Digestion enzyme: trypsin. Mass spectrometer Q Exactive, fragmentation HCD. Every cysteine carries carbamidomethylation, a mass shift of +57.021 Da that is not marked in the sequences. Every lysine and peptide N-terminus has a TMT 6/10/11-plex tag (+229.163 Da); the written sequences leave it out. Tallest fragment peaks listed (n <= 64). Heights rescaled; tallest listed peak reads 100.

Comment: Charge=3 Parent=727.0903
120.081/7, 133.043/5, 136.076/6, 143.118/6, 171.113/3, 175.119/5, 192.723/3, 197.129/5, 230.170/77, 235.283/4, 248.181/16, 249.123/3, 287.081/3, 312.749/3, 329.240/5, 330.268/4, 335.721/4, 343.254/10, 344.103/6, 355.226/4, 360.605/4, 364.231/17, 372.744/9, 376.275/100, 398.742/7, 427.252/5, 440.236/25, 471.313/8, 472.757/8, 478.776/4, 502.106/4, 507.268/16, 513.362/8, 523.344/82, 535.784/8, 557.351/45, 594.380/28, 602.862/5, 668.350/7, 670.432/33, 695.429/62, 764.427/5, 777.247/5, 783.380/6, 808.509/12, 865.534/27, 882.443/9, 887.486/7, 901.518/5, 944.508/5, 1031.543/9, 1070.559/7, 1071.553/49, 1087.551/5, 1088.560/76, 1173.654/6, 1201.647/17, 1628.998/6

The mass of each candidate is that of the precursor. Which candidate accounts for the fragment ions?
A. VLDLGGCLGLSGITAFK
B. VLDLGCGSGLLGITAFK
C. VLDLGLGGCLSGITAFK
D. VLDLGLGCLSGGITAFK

VLDLGCGSGLLGITAFK, choice B. The b and y ion matches total 10 for A, 14 for B, 9 for C and 9 for D.

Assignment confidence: 0.99
Annotation: [(376.275, "y1"), (523.344, "y2"), (230.170, "intact tag"), (1088.560, "b9"), (695.429, "y4"), (557.351, "b3"), (670.432, "b4"), (594.380, "y3"), (865.534, "y6"), (1201.647, "b10"), (808.509, "y5"), (1031.543, "b8"), (120.081, "Imm-F"), (887.486, "b6"), (1070.559, "b9-18"), (143.118, "internal LG-28"), (1173.654, "a10"), (944.508, "b7"), (329.240, "b1"), (133.043, "Imm-C(cam)"), (171.113, "internal LG")]